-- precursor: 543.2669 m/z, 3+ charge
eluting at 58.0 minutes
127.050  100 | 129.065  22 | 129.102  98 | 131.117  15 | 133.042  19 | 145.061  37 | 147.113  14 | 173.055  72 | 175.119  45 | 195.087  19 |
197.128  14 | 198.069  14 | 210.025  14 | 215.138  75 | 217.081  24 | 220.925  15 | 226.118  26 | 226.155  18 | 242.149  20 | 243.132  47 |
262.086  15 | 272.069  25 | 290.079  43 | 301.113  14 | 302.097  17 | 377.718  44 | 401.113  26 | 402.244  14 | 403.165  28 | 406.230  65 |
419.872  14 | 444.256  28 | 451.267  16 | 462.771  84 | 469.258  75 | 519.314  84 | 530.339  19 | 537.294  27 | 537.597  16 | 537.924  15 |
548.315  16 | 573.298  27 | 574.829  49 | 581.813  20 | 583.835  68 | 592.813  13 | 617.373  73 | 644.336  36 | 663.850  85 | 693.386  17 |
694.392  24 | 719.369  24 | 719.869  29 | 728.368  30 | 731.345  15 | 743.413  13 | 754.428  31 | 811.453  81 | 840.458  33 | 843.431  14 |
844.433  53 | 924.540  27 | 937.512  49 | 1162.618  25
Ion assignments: [(175.119, "y1"), (402.244, "y3"), (530.339, "y4"), (617.373, "y5"), (754.428, "y6"), (377.718, "y6^2"), (811.453, "y7"), (406.230, "y7^2"), (924.540, "y8"), (462.771, "y8^2"), (519.314, "y9^2"), (583.835, "y10^2"), (663.850, "y11^2"), (728.368, "y12^2"), (173.055, "b2"), (302.097, "b3"), (574.829, "y10-18^2"), (719.369, "y12-18^2"), (145.061, "a2"), (195.087, "int. GH"), (215.138, "int. EL-28"), (243.132, "int. EL"), (262.086, "int. EC(+57.02)-28"), (272.069, "int. EC(+57.02)-18"), (290.079, "int. EC(+57.02)"), (403.165, "int. C(+57.02)EL"), (133.042, "imm C(cam)"), (719.869, "y12-18^2 iso1")]
Top candidate: GDEC(+57.02)ELLGHSKNIR
Probability correct: 0.99
Not ruled out: none
Mods: carbamidomethylation on C4
Monoisotopic mass: 1626.7784 Da
Precursor error: +0.3 ppm

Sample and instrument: Organisms in this study: Homo sapiens and Mus musculus. The enzyme used for digestion was trypsin. Analysis was carried out on Q Exactive.